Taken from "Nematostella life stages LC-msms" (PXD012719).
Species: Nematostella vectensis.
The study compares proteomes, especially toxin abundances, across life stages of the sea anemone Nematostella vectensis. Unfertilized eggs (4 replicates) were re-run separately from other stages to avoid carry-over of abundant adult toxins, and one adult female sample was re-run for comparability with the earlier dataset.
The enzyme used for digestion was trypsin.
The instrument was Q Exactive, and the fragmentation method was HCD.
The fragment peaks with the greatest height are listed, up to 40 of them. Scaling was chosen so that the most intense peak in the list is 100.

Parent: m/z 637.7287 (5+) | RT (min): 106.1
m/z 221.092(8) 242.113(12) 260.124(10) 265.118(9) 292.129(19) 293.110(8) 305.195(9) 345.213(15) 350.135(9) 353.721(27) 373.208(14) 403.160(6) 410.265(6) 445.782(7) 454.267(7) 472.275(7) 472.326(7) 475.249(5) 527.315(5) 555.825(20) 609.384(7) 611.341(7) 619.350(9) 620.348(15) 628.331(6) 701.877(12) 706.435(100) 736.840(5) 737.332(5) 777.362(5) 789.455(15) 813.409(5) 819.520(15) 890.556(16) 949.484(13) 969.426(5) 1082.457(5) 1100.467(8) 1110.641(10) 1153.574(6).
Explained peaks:
472.326 → y4+
609.384 → y5+
305.195 → y5++
706.435 → y6+
353.721 → y6++
819.520 → y7+
410.265 → y7++
890.556 → y8+
445.782 → y8++
527.315 → y9++
1110.641 → y10+
555.825 → y10++
620.348 → y11++
701.877 → y12++
260.124 → b3+
373.208 → b4+
472.275 → b5+
736.840 → b15++
611.341 → y11-H2O++
242.113 → b3-H2O+
454.267 → b5-H2O+
777.362 → b16-H2O++
345.213 → a4+
221.092 → int. GY
292.129 → int. GYA
350.135 → int. YEG
Likeliest peptide: TTGIVMDSGDGVTHTVPIYEGYALPHAIIR picked at isotope +1
Reliability: 90%
Modifications: none | Explained intensity: 78% | Bonds covered: 13 of 29 | Measured neutral mass: 3183.607 Da (M+1 peak) | Order not fixed by the main ion series: T1-G3, M6-T15, V16-I18, A27-R30